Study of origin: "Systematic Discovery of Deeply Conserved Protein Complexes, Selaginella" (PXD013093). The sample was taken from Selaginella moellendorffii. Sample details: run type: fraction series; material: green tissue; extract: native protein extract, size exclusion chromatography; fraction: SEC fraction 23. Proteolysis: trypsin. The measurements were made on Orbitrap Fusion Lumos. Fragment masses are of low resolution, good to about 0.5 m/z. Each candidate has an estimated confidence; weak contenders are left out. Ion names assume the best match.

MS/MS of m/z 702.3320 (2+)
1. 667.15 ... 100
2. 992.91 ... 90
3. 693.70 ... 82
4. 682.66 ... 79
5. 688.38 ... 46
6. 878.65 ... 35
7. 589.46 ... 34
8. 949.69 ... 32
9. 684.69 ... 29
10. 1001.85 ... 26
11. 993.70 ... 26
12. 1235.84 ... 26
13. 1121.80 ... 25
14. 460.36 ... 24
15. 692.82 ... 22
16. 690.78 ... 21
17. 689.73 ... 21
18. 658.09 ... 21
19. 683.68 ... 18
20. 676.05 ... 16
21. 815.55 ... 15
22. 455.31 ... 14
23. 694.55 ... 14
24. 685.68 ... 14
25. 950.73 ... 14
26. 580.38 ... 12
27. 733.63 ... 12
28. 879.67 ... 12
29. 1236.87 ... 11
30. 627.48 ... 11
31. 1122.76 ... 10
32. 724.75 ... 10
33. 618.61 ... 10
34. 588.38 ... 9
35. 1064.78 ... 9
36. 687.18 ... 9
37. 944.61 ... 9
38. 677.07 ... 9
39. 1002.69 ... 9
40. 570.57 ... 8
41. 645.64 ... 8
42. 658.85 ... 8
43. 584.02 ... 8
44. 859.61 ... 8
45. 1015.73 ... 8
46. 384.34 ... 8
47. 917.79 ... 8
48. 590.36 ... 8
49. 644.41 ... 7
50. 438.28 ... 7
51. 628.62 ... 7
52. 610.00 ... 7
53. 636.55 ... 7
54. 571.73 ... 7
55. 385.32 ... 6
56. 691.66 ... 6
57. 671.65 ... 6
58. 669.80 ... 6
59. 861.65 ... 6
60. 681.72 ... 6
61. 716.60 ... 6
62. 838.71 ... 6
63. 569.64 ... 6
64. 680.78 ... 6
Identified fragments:
460.36,y5
589.46,y6
688.38,y7
878.65,y8
949.69,y9
1064.78,y10
1121.80,y11
1235.84,y12
618.61,y12^2+
667.15,y13^2+
455.31,b5
716.60,b7
815.55,b8
944.61,b9
1015.73,b10
671.65,y7-NH3
861.65,y8-NH3
438.28,b5-NH3
693.70,p-H2O^2+
590.36,y6 M+1
879.67,y8 M+1
950.73,y9 M+1
1122.76,y11 M+1
1236.87,y12 M+1
First choice: APNGDAW(kyn)VEAGGQK, very likely, 90%
Theoretical neutral mass: 1402.6477 Da | Share of listed intensity explained: 47% | Backbone bonds with an ion: 10 of 13 | Order not fixed by the main ion series: G11-K14